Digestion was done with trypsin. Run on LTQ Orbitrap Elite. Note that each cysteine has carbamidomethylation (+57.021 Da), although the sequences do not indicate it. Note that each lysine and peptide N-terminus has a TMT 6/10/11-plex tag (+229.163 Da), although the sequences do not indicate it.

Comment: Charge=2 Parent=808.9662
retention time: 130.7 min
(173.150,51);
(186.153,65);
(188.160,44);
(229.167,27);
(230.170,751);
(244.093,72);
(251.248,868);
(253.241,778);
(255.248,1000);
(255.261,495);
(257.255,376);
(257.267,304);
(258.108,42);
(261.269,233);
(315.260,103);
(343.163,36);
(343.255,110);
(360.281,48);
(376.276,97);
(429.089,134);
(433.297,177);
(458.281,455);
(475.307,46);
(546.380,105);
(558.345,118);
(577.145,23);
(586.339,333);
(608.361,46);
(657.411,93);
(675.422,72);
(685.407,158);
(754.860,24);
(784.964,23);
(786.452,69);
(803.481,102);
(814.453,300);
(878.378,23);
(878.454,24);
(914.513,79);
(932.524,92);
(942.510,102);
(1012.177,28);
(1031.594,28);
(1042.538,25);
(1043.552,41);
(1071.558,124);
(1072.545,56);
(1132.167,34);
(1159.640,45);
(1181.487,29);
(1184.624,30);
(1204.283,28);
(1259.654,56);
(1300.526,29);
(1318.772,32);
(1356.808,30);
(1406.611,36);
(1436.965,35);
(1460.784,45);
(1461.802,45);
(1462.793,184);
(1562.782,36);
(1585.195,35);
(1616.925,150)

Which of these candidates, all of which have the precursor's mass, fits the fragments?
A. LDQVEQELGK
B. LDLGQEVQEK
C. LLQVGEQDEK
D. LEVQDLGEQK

LDQVEQELGK, choice A. The number of matched b and y ions is 16 for A, 4 for B, 2 for C and 4 for D.

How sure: 99%
Labelled peaks:
mz,ion
230.170,intact tag
315.260,a1
343.163,int(DQV)
343.255,b1
376.276,y1
433.297,y2
458.281,b2
546.380,y3
558.345,a3
586.339,b3
657.411,y4-H2O
675.422,y4
685.407,b4
786.452,y5-NH3
803.481,y5
814.453,b5
914.513,y6-H2O
932.524,y6
942.510,b6
1031.594,y7
1043.552,a7
1071.558,b7
1159.640,y8
1184.624,b8
1616.925,prec